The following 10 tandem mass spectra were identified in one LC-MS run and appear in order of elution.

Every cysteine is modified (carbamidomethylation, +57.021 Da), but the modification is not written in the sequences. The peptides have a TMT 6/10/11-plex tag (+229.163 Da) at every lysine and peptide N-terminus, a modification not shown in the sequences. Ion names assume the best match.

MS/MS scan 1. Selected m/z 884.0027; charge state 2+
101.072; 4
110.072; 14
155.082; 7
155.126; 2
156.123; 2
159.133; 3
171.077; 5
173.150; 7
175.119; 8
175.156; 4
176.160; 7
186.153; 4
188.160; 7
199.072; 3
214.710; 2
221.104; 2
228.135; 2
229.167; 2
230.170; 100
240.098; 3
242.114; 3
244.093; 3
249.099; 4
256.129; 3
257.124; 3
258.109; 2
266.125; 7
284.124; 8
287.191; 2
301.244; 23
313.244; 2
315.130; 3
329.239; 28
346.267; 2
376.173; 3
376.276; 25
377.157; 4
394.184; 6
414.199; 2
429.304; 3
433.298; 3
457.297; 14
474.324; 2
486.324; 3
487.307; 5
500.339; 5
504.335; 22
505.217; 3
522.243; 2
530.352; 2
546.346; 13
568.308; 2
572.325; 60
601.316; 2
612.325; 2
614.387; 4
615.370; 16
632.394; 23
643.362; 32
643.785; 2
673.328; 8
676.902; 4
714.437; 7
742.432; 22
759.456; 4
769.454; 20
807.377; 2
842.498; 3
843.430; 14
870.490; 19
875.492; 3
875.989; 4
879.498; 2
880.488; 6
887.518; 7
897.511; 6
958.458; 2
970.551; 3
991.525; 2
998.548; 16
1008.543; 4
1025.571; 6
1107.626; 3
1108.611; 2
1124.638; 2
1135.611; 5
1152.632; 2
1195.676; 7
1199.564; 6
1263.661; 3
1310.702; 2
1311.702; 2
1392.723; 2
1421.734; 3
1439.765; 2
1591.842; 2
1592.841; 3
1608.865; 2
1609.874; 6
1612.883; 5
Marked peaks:
  376.276 y1 +K
  504.335 y2 +Q
  632.394 y3 +Q
  769.454 y4 +H
  897.511 y5 +Q
  1025.571 y6 +Q
  1124.638 y7 +V
  1195.676 y8 +A
  1310.702 y9 +D
  329.239 b1 +V
  457.297 b2 +Q
  572.325 b3 +D
  643.362 b4 +A
  742.432 b5 +V
  870.490 b6 +Q
  998.548 b7 +Q
  1135.611 b8 +H
  568.308 b8++
  1263.661 b9 +Q
  486.324 y2-H2O
  487.307 y2-NH3
  614.387 y3-H2O
  615.370 y3-NH3
  880.488 y5-NH3
  1008.543 y6-NH3
  1421.734 y10-NH3
  301.244 a1
  429.304 a2
  714.437 a5
  842.498 a6
  970.551 a7
  875.492 parent-NH3++
  228.135 VQ internal
  244.093 QD internal
  257.124 QQ internal
  266.125 QH internal
  315.130 QDA internal
  394.184 QQH internal
  414.199 QDAV internal
  522.243 QQHQ internal
  101.072 Q immonium
  110.072 H immonium
  230.170 cleaved tag
  875.989 parent-NH3++ isotope
  1311.702 y9 isotope
Peptide call: VQDAVQQHQQK
ID confidence: near certain

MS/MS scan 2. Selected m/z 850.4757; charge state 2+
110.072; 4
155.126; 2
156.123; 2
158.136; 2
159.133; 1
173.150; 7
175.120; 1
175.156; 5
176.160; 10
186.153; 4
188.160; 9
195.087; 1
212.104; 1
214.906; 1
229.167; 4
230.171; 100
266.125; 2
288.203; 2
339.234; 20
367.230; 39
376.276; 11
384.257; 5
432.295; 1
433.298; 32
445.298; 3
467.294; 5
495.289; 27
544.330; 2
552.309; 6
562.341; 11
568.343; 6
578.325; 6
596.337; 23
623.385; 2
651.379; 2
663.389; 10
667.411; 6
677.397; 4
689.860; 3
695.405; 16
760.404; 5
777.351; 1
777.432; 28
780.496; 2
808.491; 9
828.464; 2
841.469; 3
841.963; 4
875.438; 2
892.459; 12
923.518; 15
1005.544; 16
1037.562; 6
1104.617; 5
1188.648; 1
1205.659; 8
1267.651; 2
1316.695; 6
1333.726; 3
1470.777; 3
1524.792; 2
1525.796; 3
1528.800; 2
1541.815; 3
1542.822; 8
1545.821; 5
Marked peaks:
  376.276 y1 +K
  433.298 y2 +G
  562.341 y3 +E
  663.389 y4 +T
  777.432 y5 +N
  892.459 y6 +D
  1005.544 y7 +L
  1104.617 y8 +V
  1205.659 y9 +T
  1333.726 y10 +Q
  367.230 b1 +H
  495.289 b2 +Q
  596.337 b3 +T
  695.405 b4 +V
  808.491 b5 +L
  923.518 b6 +D
  1037.562 b7 +N
  1267.651 b9 +TE
  544.330 y3-H2O
  760.404 y5-NH3
  875.438 y6-NH3
  1316.695 y10-NH3
  578.325 b3-H2O
  677.397 b4-H2O
  339.234 a1
  467.294 a2
  568.343 a3
  667.411 a4
  780.496 a5
  841.469 parent-H2O++
  841.963 parent-NH3++
  110.072 H immonium
  230.171 cleaved tag
Peptide call: HQTVLDNTEGK
ID confidence: near certain

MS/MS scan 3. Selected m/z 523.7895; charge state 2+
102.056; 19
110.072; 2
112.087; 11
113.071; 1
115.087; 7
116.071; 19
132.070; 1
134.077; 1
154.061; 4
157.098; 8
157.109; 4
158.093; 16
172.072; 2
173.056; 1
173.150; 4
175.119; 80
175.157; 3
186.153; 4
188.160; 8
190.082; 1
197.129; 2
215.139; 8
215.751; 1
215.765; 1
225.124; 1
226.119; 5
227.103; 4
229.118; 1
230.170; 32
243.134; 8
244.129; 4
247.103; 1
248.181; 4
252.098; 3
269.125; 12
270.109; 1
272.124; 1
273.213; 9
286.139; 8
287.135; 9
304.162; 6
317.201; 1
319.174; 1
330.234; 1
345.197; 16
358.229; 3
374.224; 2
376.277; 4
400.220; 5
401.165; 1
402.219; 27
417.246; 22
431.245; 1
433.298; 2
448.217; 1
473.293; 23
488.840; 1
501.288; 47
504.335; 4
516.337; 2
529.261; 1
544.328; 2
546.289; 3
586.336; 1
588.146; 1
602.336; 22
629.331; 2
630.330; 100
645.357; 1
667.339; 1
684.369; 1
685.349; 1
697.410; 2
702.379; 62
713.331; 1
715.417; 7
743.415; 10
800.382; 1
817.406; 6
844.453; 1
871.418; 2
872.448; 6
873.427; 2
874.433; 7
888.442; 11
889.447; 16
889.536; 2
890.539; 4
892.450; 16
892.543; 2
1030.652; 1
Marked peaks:
  175.119 y1 +R
  304.162 y2 +E
  417.246 y3 +I
  546.289 y4 +E
  645.357 y5 +V
  702.379 y6 +G
  345.197 b1 +D
  402.219 b2 +G
  501.288 b3 +V
  630.330 b4 +E
  743.415 b5 +I
  157.109 y1-H2O
  158.093 y1-NH3
  287.135 y2-NH3
  400.220 y3-NH3
  529.261 y4-NH3
  684.369 y6-H2O
  685.349 y6-NH3
  317.201 a1
  374.224 a2
  473.293 a3
  602.336 a4
  715.417 a5
  157.098 GV internal
  215.139 EI-CO internal
  225.124 EI-H2O internal
  229.118 VE internal
  243.134 EI internal
  286.139 GVE internal
  102.056 E immonium
  112.087 R-NH3 immonium
  230.170 cleaved tag
Peptide call: DGVEIER
ID confidence: near certain

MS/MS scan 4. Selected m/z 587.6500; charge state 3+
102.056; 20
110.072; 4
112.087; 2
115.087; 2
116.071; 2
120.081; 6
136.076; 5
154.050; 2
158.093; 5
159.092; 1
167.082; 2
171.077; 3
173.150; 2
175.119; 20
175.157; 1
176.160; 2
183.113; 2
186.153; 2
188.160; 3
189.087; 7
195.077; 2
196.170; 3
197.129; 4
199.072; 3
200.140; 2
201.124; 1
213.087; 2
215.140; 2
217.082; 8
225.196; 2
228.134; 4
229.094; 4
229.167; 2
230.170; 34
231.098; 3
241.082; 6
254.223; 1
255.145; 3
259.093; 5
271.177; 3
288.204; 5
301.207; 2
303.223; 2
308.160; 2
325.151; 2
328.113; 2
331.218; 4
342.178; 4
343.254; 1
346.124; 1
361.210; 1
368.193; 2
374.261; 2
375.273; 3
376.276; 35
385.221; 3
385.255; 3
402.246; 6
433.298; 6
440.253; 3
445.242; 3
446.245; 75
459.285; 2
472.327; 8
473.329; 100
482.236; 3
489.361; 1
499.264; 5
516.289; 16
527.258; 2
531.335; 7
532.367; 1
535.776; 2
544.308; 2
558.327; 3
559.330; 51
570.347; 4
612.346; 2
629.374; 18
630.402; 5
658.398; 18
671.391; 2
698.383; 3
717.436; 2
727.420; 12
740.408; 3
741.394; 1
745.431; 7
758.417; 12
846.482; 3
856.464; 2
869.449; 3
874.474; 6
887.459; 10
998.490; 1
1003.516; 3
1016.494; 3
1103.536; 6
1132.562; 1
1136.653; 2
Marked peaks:
  175.119 y1 +R
  288.204 y2 +L
  402.246 y3 +N
  516.289 y4 +N
  629.374 y5 +L
  758.417 y6 +E
  887.459 y7 +E
  1016.494 y8 +E
  1103.536 y9 +S
  331.218 b1 +T
  446.245 b2 +D
  559.330 b3 +L
  658.398 b4 +V
  745.431 b5 +S
  874.474 b6 +E
  1003.516 b7 +E
  1132.562 b8 +E
  158.093 y1-NH3
  271.177 y2-NH3
  385.221 y3-NH3
  499.264 y4-NH3
  612.346 y5-NH3
  740.408 y6-H2O
  741.394 y6-NH3
  869.449 y7-H2O
  998.490 y8-H2O
  727.420 b5-H2O
  856.464 b6-H2O
  303.223 a1
  531.335 a3
  630.402 a4
  717.436 a5
  846.482 a6
  189.087 SE-CO internal
  199.072 SE-H2O internal
  200.140 LN-CO internal
  217.082 SE internal
  228.134 LN internal
  229.094 NN internal
  231.098 EE-CO internal
  241.082 EE-H2O internal
  259.093 EE internal
  328.113 SEE-H2O internal
  342.178 LNN internal
  346.124 SEE internal
  102.056 E immonium
  112.087 R-NH3 immonium
  230.170 cleaved tag
Peptide call: TDLVSEEELNNLR
ID confidence: near certain

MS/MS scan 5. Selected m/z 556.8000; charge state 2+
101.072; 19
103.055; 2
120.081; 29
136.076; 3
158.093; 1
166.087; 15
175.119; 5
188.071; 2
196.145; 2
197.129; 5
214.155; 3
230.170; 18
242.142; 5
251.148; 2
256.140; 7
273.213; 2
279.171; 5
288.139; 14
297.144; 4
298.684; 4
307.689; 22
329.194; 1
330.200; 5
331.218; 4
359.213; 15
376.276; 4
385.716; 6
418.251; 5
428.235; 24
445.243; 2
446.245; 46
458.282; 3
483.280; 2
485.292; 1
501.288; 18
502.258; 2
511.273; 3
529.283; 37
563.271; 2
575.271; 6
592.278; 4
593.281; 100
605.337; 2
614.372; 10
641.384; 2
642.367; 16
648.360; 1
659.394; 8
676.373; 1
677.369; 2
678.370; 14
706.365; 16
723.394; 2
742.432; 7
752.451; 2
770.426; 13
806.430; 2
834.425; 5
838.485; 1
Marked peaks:
  166.087 y1 +F
  279.171 y2 +L
  359.213 b1 +E
  446.245 b2 +S
  593.281 b3 +M(ox)
  706.365 b4 +I
  834.425 b5 +Q
  428.235 b2-H2O
  529.283 b3-CH4SO
  575.271 b3-H2O
  642.367 b4-CH4SO
  770.426 b5-CH4SO
  331.218 a1
  418.251 a2
  678.370 a4
  806.430 a5
  101.072 Q immonium
  120.081 F immonium
  230.170 cleaved tag
Peptide call: ESM(ox)IQLF
ID confidence: near certain

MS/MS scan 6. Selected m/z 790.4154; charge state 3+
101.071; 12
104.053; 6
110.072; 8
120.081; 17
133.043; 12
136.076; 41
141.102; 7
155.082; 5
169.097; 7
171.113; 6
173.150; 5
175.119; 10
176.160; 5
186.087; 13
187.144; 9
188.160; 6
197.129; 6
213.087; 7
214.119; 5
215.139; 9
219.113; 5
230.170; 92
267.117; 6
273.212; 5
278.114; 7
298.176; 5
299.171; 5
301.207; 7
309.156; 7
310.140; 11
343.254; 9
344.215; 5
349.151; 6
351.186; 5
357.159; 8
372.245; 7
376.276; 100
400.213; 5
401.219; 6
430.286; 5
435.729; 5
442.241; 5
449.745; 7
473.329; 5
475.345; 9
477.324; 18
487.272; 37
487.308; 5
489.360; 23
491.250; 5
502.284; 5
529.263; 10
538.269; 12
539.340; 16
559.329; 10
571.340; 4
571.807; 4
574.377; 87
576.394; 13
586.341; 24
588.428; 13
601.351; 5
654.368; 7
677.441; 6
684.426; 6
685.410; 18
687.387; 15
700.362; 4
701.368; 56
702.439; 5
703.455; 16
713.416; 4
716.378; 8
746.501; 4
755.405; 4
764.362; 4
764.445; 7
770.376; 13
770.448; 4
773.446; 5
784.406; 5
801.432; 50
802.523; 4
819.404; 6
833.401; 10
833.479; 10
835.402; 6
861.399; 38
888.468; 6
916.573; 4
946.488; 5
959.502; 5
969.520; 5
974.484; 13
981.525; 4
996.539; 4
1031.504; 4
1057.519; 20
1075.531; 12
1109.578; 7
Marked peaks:
  376.276 y1 +K
  477.324 y2 +T
  574.377 y3 +P
  702.439 y4 +Q
  833.479 y5 +M
  996.539 y6 +Y
  301.207 b1 +A
  372.245 b2 +A
  487.272 b3 +D
  586.341 b4 +V
  701.368 b5 +D
  861.399 b6 +C
  974.484 b7 +L
  1075.531 b8 +T
  684.426 y4-H2O
  685.410 y4-NH3
  1057.519 b8-H2O
  273.212 a1
  833.401 a6
  946.488 a7
  784.406 parent-H2O+++
  171.113 LG internal
  186.087 GQ internal
  187.144 LT-CO internal
  197.129 LT-H2O internal
  215.139 LT internal
  299.171 LGQ internal
  349.151 GQY internal
  357.159 MQP internal
  101.071 Q immonium
  104.053 M immonium
  133.043 C(cam) immonium
  136.076 Y immonium
  230.170 cleaved tag
Peptide call: AADVDCLTLGQYMQPTK
ID confidence: near certain

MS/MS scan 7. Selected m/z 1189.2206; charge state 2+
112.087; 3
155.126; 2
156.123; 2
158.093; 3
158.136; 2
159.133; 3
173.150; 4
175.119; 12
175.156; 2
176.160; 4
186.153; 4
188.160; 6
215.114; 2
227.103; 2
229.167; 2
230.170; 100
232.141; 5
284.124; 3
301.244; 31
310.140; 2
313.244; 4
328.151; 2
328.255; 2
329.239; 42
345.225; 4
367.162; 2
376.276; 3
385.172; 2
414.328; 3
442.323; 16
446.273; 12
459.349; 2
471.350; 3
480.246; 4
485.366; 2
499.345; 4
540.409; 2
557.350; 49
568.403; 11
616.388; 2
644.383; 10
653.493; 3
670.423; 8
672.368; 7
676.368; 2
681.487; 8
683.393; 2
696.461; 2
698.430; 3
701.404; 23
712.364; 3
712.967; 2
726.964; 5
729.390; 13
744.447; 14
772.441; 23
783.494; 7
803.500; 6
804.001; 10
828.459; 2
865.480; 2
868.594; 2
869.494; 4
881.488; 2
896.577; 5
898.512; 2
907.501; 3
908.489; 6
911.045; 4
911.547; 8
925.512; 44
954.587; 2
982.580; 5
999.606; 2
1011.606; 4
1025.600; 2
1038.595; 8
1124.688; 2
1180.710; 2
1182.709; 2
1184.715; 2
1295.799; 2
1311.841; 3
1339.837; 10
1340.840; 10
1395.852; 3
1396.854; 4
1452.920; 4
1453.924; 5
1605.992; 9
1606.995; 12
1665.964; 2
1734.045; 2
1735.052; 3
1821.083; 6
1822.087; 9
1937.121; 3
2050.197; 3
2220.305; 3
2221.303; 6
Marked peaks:
  175.119 y1 +R
  232.141 y2 +G
  345.225 y3 +L
  446.273 y4 +T
  672.368 y6 +PE
  729.390 y7 +G
  828.459 y8 +V
  925.512 y9 +P
  1038.595 y10 +I
  1395.852 y11 +K
  698.430 y11++
  1605.992 y13 +PI
  803.500 y13++
  1734.045 y15 +GA
  1821.083 y16 +S
  911.045 y16++
  329.239 b1 +V
  442.323 b2 +L
  557.350 b3 +D
  644.383 b4 +S
  701.404 b5 +G
  772.441 b6 +A
  869.494 b7 +P
  982.580 b8 +I
  1339.837 b9 +K
  670.423 b9++
  1452.920 b10 +I
  726.964 b10++
  158.093 y1-NH3
  215.114 y2-NH3
  712.364 y7-NH3
  907.501 y9-H2O
  908.489 y9-NH3
  683.393 b5-H2O
  301.244 a1
  414.328 a2
  616.388 a4
  744.447 a6
  954.587 a8
  1311.841 a9
  1180.710 parent-NH3++
  227.103 PE internal
  284.124 GPE internal
  310.140 PET-H2O internal
  328.151 PET internal
  385.172 GPET internal
  471.350 IK internal
  480.246 PVGPE internal
  568.403 PIK internal
  681.487 PIKI internal
  112.087 R-NH3 immonium
  230.170 cleaved tag
  804.001 y13++ isotope
  911.547 y16++ isotope
  1340.840 b9 isotope
  1396.854 y11 isotope
  1453.924 b10 isotope
  1606.995 y13 isotope
  1735.052 y15 isotope
  1822.087 y16 isotope
Peptide call: VLDSGAPIKIPVGPETLGR
ID confidence: near certain

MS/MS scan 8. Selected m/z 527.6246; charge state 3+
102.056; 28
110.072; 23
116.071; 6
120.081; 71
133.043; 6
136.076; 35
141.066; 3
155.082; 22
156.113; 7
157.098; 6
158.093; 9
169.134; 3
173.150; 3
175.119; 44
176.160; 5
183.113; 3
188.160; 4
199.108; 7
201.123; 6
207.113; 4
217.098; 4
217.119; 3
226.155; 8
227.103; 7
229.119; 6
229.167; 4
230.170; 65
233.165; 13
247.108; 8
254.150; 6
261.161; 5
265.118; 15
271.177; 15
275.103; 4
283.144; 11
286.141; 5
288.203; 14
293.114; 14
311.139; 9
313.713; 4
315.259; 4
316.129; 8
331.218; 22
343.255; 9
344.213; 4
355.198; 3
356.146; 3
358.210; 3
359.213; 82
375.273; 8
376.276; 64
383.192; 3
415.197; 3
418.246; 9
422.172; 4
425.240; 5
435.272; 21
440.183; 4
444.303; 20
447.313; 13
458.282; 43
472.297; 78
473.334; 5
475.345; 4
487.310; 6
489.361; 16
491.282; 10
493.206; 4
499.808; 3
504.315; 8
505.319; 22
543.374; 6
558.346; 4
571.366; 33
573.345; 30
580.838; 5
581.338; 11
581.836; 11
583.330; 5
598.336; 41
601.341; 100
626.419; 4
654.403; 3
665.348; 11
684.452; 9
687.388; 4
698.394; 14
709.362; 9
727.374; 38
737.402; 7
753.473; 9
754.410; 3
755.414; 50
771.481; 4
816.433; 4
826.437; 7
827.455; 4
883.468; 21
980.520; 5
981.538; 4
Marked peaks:
  175.119 y1 +R
  288.203 y2 +I
  435.272 y3 +F
  598.336 y4 +Y
  727.374 y5 +E
  883.468 y7 +GV
  980.520 y8 +P
  359.213 b1 +E
  472.297 b2 +L
  601.341 b3 +E
  698.394 b4 +P
  755.414 b5 +G
  158.093 y1-NH3
  271.177 y2-NH3
  418.246 y3-NH3
  709.362 y5-H2O
  583.330 b3-H2O
  737.402 b5-H2O
  331.218 a1
  444.303 a2
  573.345 a3
  155.082 PG internal
  157.098 GV internal
  199.108 EP-CO internal
  201.123 VE-CO internal
  227.103 EP internal
  229.119 VE internal
  233.165 FI-CO internal
  254.150 PGV internal
  261.161 FI internal
  265.118 EY-CO internal
  275.103 EY-H2O internal
  283.144 YF-CO internal
  286.141 GVE internal
  293.114 EY internal
  311.139 YF internal
  383.192 EPGV internal
  422.172 EYF-H2O internal
  440.183 EYF internal
  102.056 E immonium
  120.081 F immonium
  136.076 Y immonium
  230.170 cleaved tag
Peptide call: ELEPGVEYFIR
ID confidence: near certain

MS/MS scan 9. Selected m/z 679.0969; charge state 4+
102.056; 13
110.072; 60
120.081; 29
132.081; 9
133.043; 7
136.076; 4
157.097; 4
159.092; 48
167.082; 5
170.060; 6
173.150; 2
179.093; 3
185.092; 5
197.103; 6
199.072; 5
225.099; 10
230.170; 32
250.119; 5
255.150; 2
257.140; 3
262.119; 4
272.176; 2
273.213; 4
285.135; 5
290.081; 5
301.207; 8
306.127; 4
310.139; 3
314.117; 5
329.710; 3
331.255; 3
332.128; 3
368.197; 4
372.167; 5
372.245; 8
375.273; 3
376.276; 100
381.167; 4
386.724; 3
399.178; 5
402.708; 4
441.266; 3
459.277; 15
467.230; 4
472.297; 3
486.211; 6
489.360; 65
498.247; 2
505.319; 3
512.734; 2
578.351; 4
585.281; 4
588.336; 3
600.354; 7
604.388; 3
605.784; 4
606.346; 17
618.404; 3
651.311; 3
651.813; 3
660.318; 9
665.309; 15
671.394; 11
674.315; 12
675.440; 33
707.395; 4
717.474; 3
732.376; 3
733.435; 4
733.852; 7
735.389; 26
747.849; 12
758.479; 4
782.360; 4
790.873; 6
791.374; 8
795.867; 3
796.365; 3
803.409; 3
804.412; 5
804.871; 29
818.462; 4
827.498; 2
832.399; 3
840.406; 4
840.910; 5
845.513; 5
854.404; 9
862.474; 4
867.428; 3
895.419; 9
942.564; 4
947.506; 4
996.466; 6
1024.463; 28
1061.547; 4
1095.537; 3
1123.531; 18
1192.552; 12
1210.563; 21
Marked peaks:
  376.276 y1 +K
  489.360 y2 +L
  675.440 y3 +W
  301.207 b1 +A
  372.245 b2 +A
  459.277 b3 +S
  606.346 b4 +F
  735.389 b5 +E
  895.419 b6 +C
  1024.463 b7 +E
  1123.531 b8 +V
  1210.563 b9 +S
  674.315 b10++ +H
  747.849 b11++ +F
  804.871 b12++ +N
  854.404 b13++ +V
  329.710 y3-NH3++
  758.479 y4-CH4SO
  845.513 y5-CH4SO
  942.564 y6-CH4SO
  441.266 b3-H2O
  588.336 b4-H2O
  1192.552 b9-H2O
  665.309 b10-H2O++
  795.867 b12-H2O++
  273.213 a1
  578.351 a4
  707.395 a5
  867.428 a6
  996.466 a7
  1095.537 a8
  157.097 PS-CO internal
  167.082 PS-H2O internal
  185.092 PS internal
  197.103 SH-CO internal
  225.099 SH internal
  257.140 HF-CO internal
  262.119 FN internal
  285.135 HF internal
  290.081 EC internal
  314.117 PSM(ox)-H2O internal
  332.128 PSM(ox) internal
  372.167 SHF internal
  399.178 HFN internal
  486.211 SHFN internal
  498.247 HFNV internal
  102.056 E immonium
  110.072 H immonium
  120.081 F immonium
  133.043 C(cam) immonium
  159.092 W immonium
  230.170 cleaved tag
  796.365 b12-H2O++ isotope
Peptide call: AASFECEVSHFNVPSM(ox)WLK
ID confidence: near certain
Probable second peptide in the scan: ELQAFENIEDEIK (3+, m/z 679.37): b2 472.297, b3 600.354, y3 618.404, b4 671.394, y4 733.435, b5 818.462, y5 862.474, b6 947.506, b7 1061.547

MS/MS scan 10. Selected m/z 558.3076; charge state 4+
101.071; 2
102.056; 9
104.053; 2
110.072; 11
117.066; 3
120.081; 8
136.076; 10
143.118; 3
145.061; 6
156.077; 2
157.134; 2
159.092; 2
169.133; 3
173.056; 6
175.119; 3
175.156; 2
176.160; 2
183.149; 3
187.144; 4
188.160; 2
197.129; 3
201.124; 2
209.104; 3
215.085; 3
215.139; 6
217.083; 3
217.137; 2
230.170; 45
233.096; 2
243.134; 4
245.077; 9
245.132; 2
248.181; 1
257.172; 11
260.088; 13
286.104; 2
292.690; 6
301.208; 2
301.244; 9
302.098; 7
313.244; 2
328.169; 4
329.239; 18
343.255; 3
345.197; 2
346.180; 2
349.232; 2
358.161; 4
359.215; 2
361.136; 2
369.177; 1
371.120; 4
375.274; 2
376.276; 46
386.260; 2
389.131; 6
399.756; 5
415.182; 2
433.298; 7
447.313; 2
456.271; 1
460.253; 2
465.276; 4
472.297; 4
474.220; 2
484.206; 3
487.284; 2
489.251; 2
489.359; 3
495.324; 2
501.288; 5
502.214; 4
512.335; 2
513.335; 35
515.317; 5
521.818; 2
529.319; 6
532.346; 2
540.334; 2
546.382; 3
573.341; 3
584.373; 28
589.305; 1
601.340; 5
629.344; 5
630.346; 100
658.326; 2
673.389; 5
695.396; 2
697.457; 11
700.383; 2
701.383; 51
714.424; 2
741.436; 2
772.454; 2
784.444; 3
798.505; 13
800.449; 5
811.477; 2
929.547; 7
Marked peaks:
  376.276 y1 +K
  513.335 y2 +H
  257.172 y2++
  584.373 y3 +A
  292.690 y3++
  697.457 y4 +L
  349.232 y4++
  798.505 y5 +T
  399.756 y5++
  929.547 y6 +M
  465.276 y6++
  521.818 y7++ +L
  329.239 b1 +V
  515.317 b2 +W
  630.346 b3 +D
  701.383 b4 +A
  800.449 b5 +V
  495.324 y2-H2O
  456.271 y6-H2O++
  301.244 a1
  673.389 a4
  772.454 a5
  117.066 SG-CO internal
  145.061 SG internal
  173.056 GD internal
  187.144 TL-CO internal
  197.129 TL-H2O internal
  209.104 AH internal
  215.085 MT-H2O internal
  215.139 TL internal
  217.083 DE-CO internal
  217.137 LM-CO internal
  233.096 MT internal
  243.134 EL internal
  245.077 DE internal
  245.132 LM internal
  260.088 SGD internal
  302.098 GDE internal
  328.169 LMT-H2O internal
  346.180 LMT internal
  358.161 DEL internal
  389.131 SGDE internal
  415.182 GDEL internal
  102.056 E immonium
  104.053 M immonium
  110.072 H immonium
  159.092 W immonium
  230.170 cleaved tag
Peptide call: VWDAVSGDELMTLAHK
ID confidence: near certain

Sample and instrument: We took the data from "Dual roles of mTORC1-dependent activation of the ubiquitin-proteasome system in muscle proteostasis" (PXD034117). Sample from Mus musculus. Proteomics of mouse muscle with chronic mTORC1 stimulation through muscle-specific Tsc1 deletion, with or without PKB/Akt stimulation, compared with controls. The study tests how mTORC1 drives ubiquitin-proteasome system stimulation and muscle atrophy. Recorded for this sample: material: skeletal muscle. Digestion: trypsin. Measured on Q Exactive HF.